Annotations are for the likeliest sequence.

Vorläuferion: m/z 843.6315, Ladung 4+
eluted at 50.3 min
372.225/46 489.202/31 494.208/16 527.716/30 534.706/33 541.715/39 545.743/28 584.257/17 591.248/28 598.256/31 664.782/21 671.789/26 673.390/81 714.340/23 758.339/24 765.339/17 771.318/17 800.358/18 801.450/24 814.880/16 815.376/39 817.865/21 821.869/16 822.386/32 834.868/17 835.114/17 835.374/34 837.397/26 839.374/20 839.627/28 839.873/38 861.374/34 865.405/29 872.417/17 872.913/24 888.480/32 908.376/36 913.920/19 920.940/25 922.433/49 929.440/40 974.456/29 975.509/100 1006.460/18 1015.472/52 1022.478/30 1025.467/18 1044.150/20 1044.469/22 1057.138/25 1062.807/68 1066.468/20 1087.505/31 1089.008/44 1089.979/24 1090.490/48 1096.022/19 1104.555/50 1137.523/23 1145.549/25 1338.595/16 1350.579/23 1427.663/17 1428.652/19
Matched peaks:
* 975.509 = y11
* 673.390 = y7
* 1062.807 = y29^3
* 1015.472 = y19^2
* 1104.555 = y12
* 922.433 = y18^2
* 1089.008 = y20^2
* 541.715 = b10^2
* 839.873 = prec-NH3^4+2i
* 908.376 = b9
* 888.480 = y10
* 598.256 = b11^2
* 865.405 = y17^2
* 839.627 = prec-NH3^4+i
* 671.789 = b12^2
* 1145.549 = y21^2
* 758.339 = y15^2
* 801.450 = y9
* 839.374 = prec-NH3^4
* 913.920 = y18-NH3^2
* 1006.460 = y19-H2O^2
* 771.318 = b8
* 814.880 = y16^2
* 494.208 = b6
Candidates, best first:
1. NAGGGHYNHC[Propionamide]LFWNTLC[Carbamidomethyl]NHESSGAPSGTLAK - 90%
Modified residues: propionamide on C10 and carbamidomethylation on C17
Calculated mass: 3370.4996 Da
Error: -0.8 ppm
Matched intensity: 47%
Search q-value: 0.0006
Protein: Superoxide dismutase [Fe] (MSD, D7G8P0)
Residues the ladder does not order: N1-A2, G3-H6, Y7-N8, C17-H19, G23-A24, P25-K31

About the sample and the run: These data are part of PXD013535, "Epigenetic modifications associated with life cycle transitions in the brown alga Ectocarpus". Species of origin: Ectocarpus siliculosus. Digestion was done with trypsin. Mass spectrometer Q Exactive HF-X, fragmentation HCD.